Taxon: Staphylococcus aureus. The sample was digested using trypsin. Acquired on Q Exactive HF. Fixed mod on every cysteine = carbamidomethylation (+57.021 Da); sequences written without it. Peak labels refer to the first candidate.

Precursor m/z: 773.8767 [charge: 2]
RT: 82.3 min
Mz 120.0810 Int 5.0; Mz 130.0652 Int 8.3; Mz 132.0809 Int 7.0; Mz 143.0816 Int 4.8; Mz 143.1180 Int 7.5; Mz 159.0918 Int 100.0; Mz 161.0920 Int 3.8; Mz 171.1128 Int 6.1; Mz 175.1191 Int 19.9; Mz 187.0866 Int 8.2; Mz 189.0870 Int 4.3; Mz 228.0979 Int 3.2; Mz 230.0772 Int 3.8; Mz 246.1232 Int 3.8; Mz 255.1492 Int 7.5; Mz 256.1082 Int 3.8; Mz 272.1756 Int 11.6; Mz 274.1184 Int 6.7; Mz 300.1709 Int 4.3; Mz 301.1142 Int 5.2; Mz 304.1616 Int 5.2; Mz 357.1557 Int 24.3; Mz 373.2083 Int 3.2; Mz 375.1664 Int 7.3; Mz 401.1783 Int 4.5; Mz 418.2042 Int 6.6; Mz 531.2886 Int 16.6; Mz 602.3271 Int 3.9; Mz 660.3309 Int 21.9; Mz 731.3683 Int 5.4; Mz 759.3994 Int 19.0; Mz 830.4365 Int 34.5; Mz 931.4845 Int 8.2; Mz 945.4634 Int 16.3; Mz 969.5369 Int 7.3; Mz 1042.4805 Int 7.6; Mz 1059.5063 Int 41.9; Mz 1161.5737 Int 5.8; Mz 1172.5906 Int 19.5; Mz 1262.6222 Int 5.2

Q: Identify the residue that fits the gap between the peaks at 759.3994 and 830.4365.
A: Here the gap is 71.0371, a match for alanine (A) with its residue mass of 71.0371.

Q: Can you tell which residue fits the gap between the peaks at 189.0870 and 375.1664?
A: Gap of 186.0794 observed, consistent with residue mass 186.0793 for tryptophan (W).

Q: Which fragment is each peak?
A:
- y1 +R, 175.1191
- y2 +E, 304.1616
- y3 +N, 418.2042
- y4 +L, 531.2886
- y5 +E, 660.3309
- y6 +V, 759.3994
- y7 +A, 830.4365
- y8 +D, 945.4634
- y9 +N, 1059.5063
- y10 +L, 1172.5906
- b2 +TS, 189.0870
- b3 +W, 375.1664
- y3-NH3, 401.1783
- y9-NH3, 1042.4805
- b3-H2O, 357.1557
- a2, 161.0920
- AV-CO internal, 143.1180
- AV internal, 171.1128
- ND internal, 230.0772
- SW-CO internal, 246.1232
- SW-H2O internal, 256.1082
- WL-CO internal, 272.1756
- SW internal, 274.1184
- WL internal, 300.1709
- NDA internal, 301.1142
- Imm-W, 159.0918

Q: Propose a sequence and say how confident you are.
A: TSWLNDAVELNER - 0.99